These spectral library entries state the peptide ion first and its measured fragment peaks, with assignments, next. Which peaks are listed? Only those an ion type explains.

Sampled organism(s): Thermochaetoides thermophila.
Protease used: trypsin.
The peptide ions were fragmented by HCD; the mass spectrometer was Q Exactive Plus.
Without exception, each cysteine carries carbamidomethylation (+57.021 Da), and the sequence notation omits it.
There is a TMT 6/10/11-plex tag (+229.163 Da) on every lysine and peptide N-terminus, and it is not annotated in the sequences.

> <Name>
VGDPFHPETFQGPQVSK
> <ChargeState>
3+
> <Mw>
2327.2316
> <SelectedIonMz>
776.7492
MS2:
110.071 ; intensité 0.368 = Imm-H
120.080 ; intensité 0.054 = Imm-F
199.107 ; intensité 0.047 = int. PE-CO
226.118 ; intensité 0.063 = int. PQ
227.102 ; intensité 0.137 = int. PE
230.170 ; intensité 0.231 = whole tag
310.139 ; intensité 0.076 = int. PET-H2O
328.149 ; intensité 0.132 = int. PET
329.237 ; intensité 0.053 = b1+
376.274 ; intensité 0.212 = y1+
382.186 ; intensité 0.073 = int. PFH
394.247 ; intensité 0.059 = y5++
441.736 ; intensité 0.132 = b6++
463.307 ; intensité 0.449 = y2+
501.286 ; intensité 1.000 = b3+
554.784 ; intensité 0.148 = b8++
562.375 ; intensité 0.245 = y3+
596.303 ; intensité 0.170 = b9-H2O++
598.339 ; intensité 0.056 = b4+
603.275 ; intensité 0.067 = int. PETFQ
605.308 ; intensité 0.107 = b9++
669.837 ; intensité 0.062 = b10-H2O++
673.410 ; intensité 0.056 = y4-NH3+
678.844 ; intensité 0.054 = b10++
690.439 ; intensité 0.070 = y4+
715.385 ; intensité 0.062 = y11-NH3++
717.412 ; intensité 0.175 = a5+
723.893 ; intensité 0.113 = y11++
742.871 ; intensité 0.114 = b11++
743.373 ; intensité 0.126 = b11++ isotope
745.407 ; intensité 0.578 = b5+
771.079 ; intensité 0.083 = precursor-NH3+++
787.486 ; intensité 0.459 = y5+
844.508 ; intensité 0.761 = y6+
854.471 ; intensité 0.287 = a6+
882.466 ; intensité 0.619 = b6+
914.480 ; intensité 0.066 = y14++
914.984 ; intensité 0.102 = y14++ isotope
955.541 ; intensité 0.136 = y7-NH3+
972.567 ; intensité 0.168 = y7+
1119.635 ; intensité 0.110 = y8+
1220.683 ; intensité 0.088 = y9+
1446.777 ; intensité 0.088 = y11+
1447.779 ; intensité 0.092 = y11+ isotope
//
Assignment confidence: 0.99